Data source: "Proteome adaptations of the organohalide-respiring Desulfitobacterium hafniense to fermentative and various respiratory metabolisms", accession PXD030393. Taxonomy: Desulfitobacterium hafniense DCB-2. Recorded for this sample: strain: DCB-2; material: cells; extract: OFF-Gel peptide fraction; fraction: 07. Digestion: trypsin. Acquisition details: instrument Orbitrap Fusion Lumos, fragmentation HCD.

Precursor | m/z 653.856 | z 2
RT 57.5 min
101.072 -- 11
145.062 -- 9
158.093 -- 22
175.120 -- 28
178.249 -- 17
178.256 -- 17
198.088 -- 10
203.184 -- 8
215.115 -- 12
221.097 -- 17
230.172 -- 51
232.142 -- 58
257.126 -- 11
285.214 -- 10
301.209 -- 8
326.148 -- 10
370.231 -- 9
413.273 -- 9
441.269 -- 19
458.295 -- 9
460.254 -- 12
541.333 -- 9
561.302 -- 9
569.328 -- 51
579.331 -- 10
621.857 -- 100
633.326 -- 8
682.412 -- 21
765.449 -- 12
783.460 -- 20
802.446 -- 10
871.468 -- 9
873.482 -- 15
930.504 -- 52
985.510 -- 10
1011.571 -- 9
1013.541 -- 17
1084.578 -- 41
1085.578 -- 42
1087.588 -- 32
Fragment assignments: 175.12 [y1], 232.14 [y2], 460.25 [y4], 561.30 [y5], 802.45 [y7], 873.48 [y8], 930.50 [y9], 633.33 [b4], 158.09 [y1-NH3], 215.12 [y2-NH3], 370.23 [b2-CH4SO], 441.27 [b3-CH4SO], 569.33 [b4-CH4SO], 682.41 [b5-CH4SO], 783.46 [b6-CH4SO], 1011.57 [b8-CH4SO], 621.86 [prec-CH4SO++], 257.13 [internal GAQ], 101.07 [imm. Q], 230.17 [cleaved tag]
Sequence: (+229.16)-M(+15.99)GAQITVEGR (0.99)
PTMs: a TMT 6/10/11-plex tag on the N-terminus and oxidation on M1
Chemical formula: C51[13C]4H96N15[15N]O18S
Theoretical neutral mass: 1305.6914 Da
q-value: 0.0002
Protein match: UDP-N-acetylglucosamine 1-carboxyvinyltransferase (murA, B8FT54)
Position in protein: 342-351
Species: Desulfitobacterium hafniense
Neutral mass: 1305.697 Da